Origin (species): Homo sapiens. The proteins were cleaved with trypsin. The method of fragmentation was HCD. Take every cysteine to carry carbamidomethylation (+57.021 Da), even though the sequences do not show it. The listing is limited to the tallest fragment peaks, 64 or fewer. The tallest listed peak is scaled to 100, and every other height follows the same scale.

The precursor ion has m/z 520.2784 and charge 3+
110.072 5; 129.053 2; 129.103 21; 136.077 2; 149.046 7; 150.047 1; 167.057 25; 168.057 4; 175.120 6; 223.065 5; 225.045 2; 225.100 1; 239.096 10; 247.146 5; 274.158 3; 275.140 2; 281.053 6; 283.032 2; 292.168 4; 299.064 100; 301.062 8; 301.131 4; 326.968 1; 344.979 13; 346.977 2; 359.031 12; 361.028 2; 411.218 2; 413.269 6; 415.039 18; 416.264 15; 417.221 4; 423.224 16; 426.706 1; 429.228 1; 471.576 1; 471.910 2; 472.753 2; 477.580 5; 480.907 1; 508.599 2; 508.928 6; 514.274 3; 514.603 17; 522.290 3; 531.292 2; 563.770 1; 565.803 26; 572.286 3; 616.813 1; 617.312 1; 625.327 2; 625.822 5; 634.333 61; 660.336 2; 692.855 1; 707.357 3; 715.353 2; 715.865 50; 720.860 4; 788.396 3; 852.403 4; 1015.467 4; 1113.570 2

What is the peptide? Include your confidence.
KYHSVRQEDLQR (99%)

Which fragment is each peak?
634.33: y10 2+
715.87: y11 2+
565.80: y9 2+
514.60: prec-NH3 3+
423.22: y10 3+
416.26: y3
175.12: y1
625.82: y10-NH3 2+
110.07: H immonium
477.58: y11 3+
301.13: int YH
292.17: b2
514.27: prec-H2O 3+
522.29: y8 2+
788.40: y6
707.36: y11-NH3 2+
572.29: b9 2+
274.16: b2-H2O
411.22: b3-H2O
625.33: y10-H2O 2+
531.29: y4
275.14: b2-NH3
136.08: Y immonium
1113.57: y9-NH3
660.34: y5
472.75: y7 2+
429.23: b3
563.77: b9-NH3 2+
692.86: b11 2+
225.10: int HS